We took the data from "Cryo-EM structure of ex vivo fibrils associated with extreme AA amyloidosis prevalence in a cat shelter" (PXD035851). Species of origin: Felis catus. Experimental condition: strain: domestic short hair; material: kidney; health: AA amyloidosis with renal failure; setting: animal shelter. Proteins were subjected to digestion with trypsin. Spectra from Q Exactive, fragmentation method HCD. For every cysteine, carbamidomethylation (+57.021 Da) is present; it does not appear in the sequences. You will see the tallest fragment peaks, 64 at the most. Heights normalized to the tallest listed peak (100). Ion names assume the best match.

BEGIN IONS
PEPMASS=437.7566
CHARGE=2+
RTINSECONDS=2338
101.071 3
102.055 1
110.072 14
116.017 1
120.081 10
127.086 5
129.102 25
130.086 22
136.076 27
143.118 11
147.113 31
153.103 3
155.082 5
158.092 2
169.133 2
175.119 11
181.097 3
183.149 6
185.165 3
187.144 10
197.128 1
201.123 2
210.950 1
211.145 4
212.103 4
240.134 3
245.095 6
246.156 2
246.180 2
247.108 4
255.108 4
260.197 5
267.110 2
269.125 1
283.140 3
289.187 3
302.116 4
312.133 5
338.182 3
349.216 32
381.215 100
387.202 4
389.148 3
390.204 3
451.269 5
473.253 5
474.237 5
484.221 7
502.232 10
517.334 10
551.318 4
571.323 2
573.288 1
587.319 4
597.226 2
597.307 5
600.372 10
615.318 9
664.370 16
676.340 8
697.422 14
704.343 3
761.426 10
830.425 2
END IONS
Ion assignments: 147.113 y1 +K, 260.197 y2 +I, 517.334 y5 +GSI, 664.370 y6 +M[Oxidation], 761.426 y7 +P, 381.215 y7^2+, 211.145 b2 +LP, 502.232 b5 +M[Oxidation]GS, 615.318 b6 +I, 129.102 y1-18, 130.086 y1-17, 600.372 y6-64, 697.422 y7-64, 349.216 y7-64^2+, 484.221 b5-18, 551.318 b6-64, 597.307 b6-18, 183.149 a2, 474.237 a5, 587.319 a6, 201.123 int SI, 245.095 int PM[Oxidation], 302.116 int PM[Oxidation]G, 389.148 int PM[Oxidation]GS
What it could be:
#1 LPM[Oxidation]GSIIK [very high]
PTMs: oxidation on M3
Chemical formula: C39H71N9O11S
Calculated monoisotopic mass: 873.4994 Da
Explained intensity: 65%
Bond coverage: 6 of 7
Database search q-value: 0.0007
Protein: Amine oxidase (MAOA, A0ABI7VU70)
Location: 897-904
Taxon: Felis catus
Order not shown by the fragments: G4-S5